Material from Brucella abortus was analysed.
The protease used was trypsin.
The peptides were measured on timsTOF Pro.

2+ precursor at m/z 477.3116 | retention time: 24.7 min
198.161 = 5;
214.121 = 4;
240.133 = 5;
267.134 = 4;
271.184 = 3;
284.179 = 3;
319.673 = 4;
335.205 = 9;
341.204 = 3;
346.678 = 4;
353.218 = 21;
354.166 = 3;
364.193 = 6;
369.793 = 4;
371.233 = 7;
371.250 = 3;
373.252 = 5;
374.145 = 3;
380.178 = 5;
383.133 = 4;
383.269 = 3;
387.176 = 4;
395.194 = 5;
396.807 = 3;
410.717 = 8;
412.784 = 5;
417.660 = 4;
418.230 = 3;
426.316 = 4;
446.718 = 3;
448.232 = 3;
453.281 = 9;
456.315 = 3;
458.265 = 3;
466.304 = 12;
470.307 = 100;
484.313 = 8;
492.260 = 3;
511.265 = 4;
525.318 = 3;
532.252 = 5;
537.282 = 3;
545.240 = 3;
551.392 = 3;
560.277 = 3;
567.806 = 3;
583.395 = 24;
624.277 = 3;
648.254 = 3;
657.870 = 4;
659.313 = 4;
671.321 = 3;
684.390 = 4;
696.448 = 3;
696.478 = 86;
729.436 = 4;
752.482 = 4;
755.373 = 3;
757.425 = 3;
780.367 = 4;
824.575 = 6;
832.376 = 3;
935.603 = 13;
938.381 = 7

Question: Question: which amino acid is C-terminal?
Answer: R, arginine.

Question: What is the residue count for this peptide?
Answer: It contains 8 residues.

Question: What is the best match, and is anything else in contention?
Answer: EKLLPVVR (99%)

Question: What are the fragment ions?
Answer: 240.133 = b2-H2O, 353.218 = b3-H2O, 371.233 = b3, 373.252 = y3, 412.784 = y7++, 453.281 = y4-NH3, 466.304 = b4-H2O, 470.307 = y4, 484.313 = b4, 583.395 = y5, 696.478 = y6, 824.575 = y7

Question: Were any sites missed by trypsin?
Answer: The count is 1, after K2.

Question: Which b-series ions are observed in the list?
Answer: b3 and b4.

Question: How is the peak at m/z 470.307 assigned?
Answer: The peak at m/z 470.307 comes from y4, that is, the last 4 residues (PVVR), charge 1+.

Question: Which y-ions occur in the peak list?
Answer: y3, y4, y5, y6 and y7.